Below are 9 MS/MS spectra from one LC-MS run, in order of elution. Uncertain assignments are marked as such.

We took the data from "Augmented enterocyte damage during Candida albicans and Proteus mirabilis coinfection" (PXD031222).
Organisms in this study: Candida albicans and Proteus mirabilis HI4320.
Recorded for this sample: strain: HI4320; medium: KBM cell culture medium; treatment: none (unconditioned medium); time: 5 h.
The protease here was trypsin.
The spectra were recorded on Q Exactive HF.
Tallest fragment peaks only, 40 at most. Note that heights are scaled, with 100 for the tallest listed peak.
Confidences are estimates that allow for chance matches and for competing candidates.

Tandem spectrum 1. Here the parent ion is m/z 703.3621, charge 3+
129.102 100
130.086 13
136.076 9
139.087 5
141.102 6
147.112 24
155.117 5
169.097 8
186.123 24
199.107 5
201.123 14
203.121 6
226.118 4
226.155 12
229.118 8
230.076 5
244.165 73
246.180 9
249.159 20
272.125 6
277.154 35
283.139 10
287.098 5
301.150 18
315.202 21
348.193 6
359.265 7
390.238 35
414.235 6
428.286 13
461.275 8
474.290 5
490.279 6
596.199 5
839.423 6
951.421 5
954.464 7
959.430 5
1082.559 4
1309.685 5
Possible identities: {"GKDLNN(deam)GVGGLKDNNHDLVK": "more likely than not, 80%", "GKDLN(deam)NGVGGLKDNNHDLVK": "less likely, 15%"}
Too few site-determining ions to place the modification firmly.
Ions assigned for the first candidate: 129.102 y1-H2O, 130.086 y1-NH3, 147.112 y1, 169.097 b2-NH3, 186.123 b2, 199.107 b4-NH3^2, 246.180 y2, 272.125 int N(deam)GV, 283.139 b3-H2O, 287.098 int NN(deam)G, 301.150 b3, 359.265 y3, 414.235 b4, 474.290 y4, 954.464 y8, 1082.559 y9, 1309.685 y12

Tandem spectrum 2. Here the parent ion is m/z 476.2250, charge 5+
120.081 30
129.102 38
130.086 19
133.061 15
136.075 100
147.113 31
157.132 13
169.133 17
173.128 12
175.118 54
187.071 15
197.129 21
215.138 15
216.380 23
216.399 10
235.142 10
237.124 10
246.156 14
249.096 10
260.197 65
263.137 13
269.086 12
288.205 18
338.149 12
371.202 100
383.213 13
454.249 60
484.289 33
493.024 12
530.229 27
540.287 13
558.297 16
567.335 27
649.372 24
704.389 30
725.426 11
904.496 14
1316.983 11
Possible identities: {"RVDLN(deam)GNDC(cam)GELEAEHIAHAR": "more likely than not, 70%", "RVDLNGN(deam)DC(cam)GELEAEHIAHAR": "less likely, 20%"}
Protein: RNA chaperone ProQ (proQ, B4ETI7)
Taxon: Proteus mirabilis
Ions assigned for the first candidate: 120.081 b2-NH3^2, 175.118 y1, 246.156 y2, 371.202 b3, 383.213 y3, 454.249 y4, 484.289 b4, 567.335 y5, 704.389 y6

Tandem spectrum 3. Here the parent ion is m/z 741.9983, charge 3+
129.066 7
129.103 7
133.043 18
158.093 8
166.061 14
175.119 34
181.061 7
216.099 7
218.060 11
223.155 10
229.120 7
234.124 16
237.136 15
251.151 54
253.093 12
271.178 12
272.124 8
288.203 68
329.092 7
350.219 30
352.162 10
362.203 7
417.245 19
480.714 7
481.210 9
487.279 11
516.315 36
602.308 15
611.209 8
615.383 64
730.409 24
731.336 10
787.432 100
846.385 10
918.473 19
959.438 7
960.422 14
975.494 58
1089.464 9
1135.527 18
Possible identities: {"LHVHDEN(deam)NEC(cam)GMGDVVEIR": "about even, 50%", "LHVHDENN(deam)EC(cam)GMGDVVEIR": "about even, 45%"}
Too few site-determining ions to place the modification firmly.
Protein: Small ribosomal subunit protein uS17 (rpsQ, B4F1J3)
Taxon: Proteus mirabilis
Ions assigned for the first candidate: 133.043 C(cam) immonium, 158.093 y1-NH3, 175.119 y1, 218.060 int C(cam)G, 223.155 a2, 229.120 int VE, 237.136 int HV, 251.151 b2, 253.093 int HD, 271.178 y2-NH3, 272.124 int GDV, 288.203 y2, 350.219 b3, 352.162 int VHD, 417.245 y3, 480.714 b8^2, 487.279 b4, 516.315 y4, 602.308 b5, 615.383 y5, 730.409 y6, 787.432 y7, 918.473 y8, 960.422 b8, 975.494 y9, 1089.464 b9, 1135.527 y10

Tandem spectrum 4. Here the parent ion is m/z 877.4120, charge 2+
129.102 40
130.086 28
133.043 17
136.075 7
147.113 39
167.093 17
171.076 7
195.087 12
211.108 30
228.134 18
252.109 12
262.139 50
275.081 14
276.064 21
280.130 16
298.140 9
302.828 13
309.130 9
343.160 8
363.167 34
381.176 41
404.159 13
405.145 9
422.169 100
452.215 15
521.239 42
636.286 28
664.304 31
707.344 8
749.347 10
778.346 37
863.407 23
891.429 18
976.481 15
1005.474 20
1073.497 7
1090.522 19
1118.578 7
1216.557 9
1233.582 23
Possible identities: {"IN(-nh3)STAGHNLNLDVC(cam)DK": "more likely than not, 65%"}
Ions assigned: 129.102 y1-H2O, 130.086 y1-NH3, 133.043 C(cam) immonium, 147.113 y1, 167.093 int GH-CO, 195.087 int GH, 211.108 b2, 228.134 int NL, 252.109 int HN, 262.139 y2, 276.064 int C(cam)D, 280.130 b3-H2O, 298.140 b3, 309.130 int GHN, 343.160 int NLD, 381.176 b4-H2O, 404.159 y3-H2O, 405.145 y3-NH3, 422.169 y3, 452.215 b5-H2O, 521.239 y4, 664.304 b7, 749.347 y6, 778.346 b8, 891.429 b9, 976.481 y8, 1005.474 b10, 1073.497 y9-NH3, 1090.522 y9, 1216.557 b12-NH3, 1233.582 b12

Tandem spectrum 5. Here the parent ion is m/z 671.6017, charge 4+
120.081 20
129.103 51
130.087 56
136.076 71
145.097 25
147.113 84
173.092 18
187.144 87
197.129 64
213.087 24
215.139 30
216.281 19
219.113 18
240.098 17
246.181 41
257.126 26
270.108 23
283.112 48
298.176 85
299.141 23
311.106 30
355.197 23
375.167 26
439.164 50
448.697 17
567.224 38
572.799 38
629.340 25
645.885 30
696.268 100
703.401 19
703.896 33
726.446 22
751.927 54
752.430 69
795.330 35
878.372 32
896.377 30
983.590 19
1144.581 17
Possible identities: {"M(ox)YQQEVTITAPN(deam)GLHTRPAAQLVK": "highly likely, 90%"}
Mass error: -0.8 ppm
Matched intensity: 80%
Backbone bonds with an ion: 13 of 23
Protein: Phosphocarrier protein HPr (hpr, B4EZR6)
Taxon: Proteus mirabilis
Order taken from the database: M1-Y2, I8-A10, G13-H15, T16-R17, P18-L22
Ions assigned: 129.103 y1-H2O, 130.087 y1-NH3, 136.076 Y immonium, 145.097 int TA-CO, 147.113 y1, 173.092 int TA, 187.144 int TI-CO, 197.129 int TI-H2O, 213.087 int PN(deam), 215.139 int TI, 246.181 y2, 257.126 int QQ, 270.108 int PN(deam)G, 283.112 a2, 311.106 b2, 375.167 b3-CH4SO, 439.164 b3, 567.224 b4, 645.885 y12^2, 696.268 b5, 703.401 y13^2, 703.896 y13^2 M+1, 726.446 y7, 751.927 y14^2, 752.430 y14^2 M+1, 795.330 b6, 878.372 b7-H2O, 896.377 b7, 983.590 y9

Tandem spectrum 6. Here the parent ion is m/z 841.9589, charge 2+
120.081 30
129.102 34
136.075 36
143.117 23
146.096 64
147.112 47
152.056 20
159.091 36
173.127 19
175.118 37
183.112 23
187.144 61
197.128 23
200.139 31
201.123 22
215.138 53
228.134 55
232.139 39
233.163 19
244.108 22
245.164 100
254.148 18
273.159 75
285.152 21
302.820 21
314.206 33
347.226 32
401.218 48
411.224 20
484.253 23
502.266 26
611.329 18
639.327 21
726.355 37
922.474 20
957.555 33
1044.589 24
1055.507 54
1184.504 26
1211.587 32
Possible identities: {"(+26)-VFQTHSPVVDSITVK": "highly likely, 85%"}
Mass error: -0.4 ppm
Matched intensity: 45%
Backbone bonds with an ion: 8 of 14
Protein: Large ribosomal subunit protein bL19 (rplS, B4EUW7)
Taxon: Proteus mirabilis
Order taken from the database: V1-F2, P7-V8, V9-I12, T13-V14
Ions assigned: 120.081 F immonium, 129.102 y1-H2O, 147.112 y1, 245.164 a2, 273.159 b2, 314.206 int ITV, 347.226 y3, 401.218 b3, 411.224 int PVVD, 484.253 b4-H2O, 502.266 b4, 611.329 a5, 639.327 b5, 726.355 b6, 922.474 b8, 957.555 y9, 1044.589 y10

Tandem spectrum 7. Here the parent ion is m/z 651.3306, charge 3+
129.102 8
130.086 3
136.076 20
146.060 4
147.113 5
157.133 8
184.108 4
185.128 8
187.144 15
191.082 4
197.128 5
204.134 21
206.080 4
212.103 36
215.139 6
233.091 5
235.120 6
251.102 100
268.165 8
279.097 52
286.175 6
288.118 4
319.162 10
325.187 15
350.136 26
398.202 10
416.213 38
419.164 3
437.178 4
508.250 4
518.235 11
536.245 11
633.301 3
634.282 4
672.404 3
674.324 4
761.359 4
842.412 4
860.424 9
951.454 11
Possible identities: {"DYALTLPNLPHDSVPN(deam)GK": "highly likely, 90%"}
Mass error: +0.6 ppm
Matched intensity: 87%
Backbone bonds with an ion: 7 of 17
Protein: Serine--tRNA ligase (serS, B4EV93)
Taxon: Proteus mirabilis
Order taken from the database: D1-Y2, L4-L9, P10-V14
Ions assigned: 129.102 y1-H2O, 130.086 y1-NH3, 136.076 Y immonium, 147.113 y1, 157.133 int AL-CO, 184.108 int PN-CO, 185.128 int AL, 187.144 int LT-CO, 197.128 int VP, 204.134 y2, 212.103 int PN, 215.139 int LT, 235.120 int PH, 251.102 a2, 268.165 int ALT-H2O, 279.097 b2, 286.175 int ALT, 319.162 y3, 325.187 int LPN, 350.136 b3, 398.202 y4-H2O, 416.213 y4, 437.178 int PHDS, 536.245 int PHDSV, 633.301 int PHDSVP, 674.324 int PNLPHD, 951.454 y9

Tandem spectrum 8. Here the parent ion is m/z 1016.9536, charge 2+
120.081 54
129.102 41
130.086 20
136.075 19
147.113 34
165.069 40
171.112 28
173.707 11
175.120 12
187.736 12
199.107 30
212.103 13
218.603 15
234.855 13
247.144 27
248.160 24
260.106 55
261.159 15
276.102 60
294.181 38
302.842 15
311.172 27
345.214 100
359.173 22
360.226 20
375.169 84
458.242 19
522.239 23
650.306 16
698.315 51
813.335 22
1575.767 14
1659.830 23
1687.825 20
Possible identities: {"M(ox)QVFLVGGEENN(deam)GTMDFK": "more likely than not, 70%"}
Ions assigned: 120.081 F immonium, 129.102 y1-H2O, 130.086 y1-NH3, 147.113 y1, 212.103 b2-CH4SO, 276.102 b2, 294.181 y2, 311.172 b3-CH4SO, 360.226 int VFL, 375.169 b3, 458.242 b4-CH4SO, 522.239 b4, 698.315 y6, 813.335 y7

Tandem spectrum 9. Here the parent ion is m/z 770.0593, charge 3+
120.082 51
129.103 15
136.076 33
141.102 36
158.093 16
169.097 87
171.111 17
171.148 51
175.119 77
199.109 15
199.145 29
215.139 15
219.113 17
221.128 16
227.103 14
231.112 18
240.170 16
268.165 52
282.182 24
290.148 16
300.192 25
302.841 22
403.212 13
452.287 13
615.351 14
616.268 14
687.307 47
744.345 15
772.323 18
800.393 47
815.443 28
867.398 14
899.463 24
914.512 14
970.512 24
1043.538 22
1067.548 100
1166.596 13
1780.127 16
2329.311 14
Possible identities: {"VVTAPTN(deam)GAC(cam)GIVPAVLAYYDR": "highly likely, 90%"}
Mass error: -0.4 ppm
Matched intensity: 69%
Backbone bonds with an ion: 10 of 21
Protein: L-serine dehydratase (sdaA, B4EYC1)
Taxon: Proteus mirabilis
Order taken from the database: A4-V13
Ions assigned: 136.076 Y immonium, 141.102 int AP-CO, 158.093 y1-NH3, 169.097 int AP, 171.111 int GI, 171.148 a2, 175.119 y1, 199.109 int PT, 199.145 b2, 268.165 int VPA, 282.182 b3-H2O, 290.148 y2, 300.192 b3, 452.287 int PAVLA, 615.351 int PAVLAY, 616.268 y4, 687.307 y5, 800.393 y6, 899.463 y7, 970.512 y8, 1067.548 y9